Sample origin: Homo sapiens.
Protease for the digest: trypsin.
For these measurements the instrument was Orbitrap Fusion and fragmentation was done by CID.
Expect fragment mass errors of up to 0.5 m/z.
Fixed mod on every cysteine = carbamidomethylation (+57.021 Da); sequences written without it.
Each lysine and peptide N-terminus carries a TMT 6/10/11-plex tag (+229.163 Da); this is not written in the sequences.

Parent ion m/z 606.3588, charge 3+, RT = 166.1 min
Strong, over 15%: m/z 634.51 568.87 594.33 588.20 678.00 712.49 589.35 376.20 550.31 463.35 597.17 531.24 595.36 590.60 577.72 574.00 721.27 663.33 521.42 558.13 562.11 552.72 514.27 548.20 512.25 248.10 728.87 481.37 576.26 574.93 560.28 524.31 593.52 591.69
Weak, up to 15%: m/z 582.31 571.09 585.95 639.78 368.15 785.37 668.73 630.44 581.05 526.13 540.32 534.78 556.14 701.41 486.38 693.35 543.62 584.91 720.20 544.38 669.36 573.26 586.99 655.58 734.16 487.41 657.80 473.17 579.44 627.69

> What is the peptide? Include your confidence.
* FVPFSFSLLSSK, probability 99%

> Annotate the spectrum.
376.20: y1, 463.35: y2, 521.42: b7++, 550.31: y3, 568.87: b8-H2O++, 573.26: b3, 577.72: b8++, 634.51: b9++, 663.33: y4, 678.00: b10++, 721.27: b11++ or y11++

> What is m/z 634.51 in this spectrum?
At m/z 634.51 the ion is b9++, which denotes the first 9 residues (FVPFSFSLL), charge 2+.

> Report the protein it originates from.
V-type proton ATPase 116 kDa subunit a 2 (ATP6V0A2, Q9Y487), residues 837 to 848.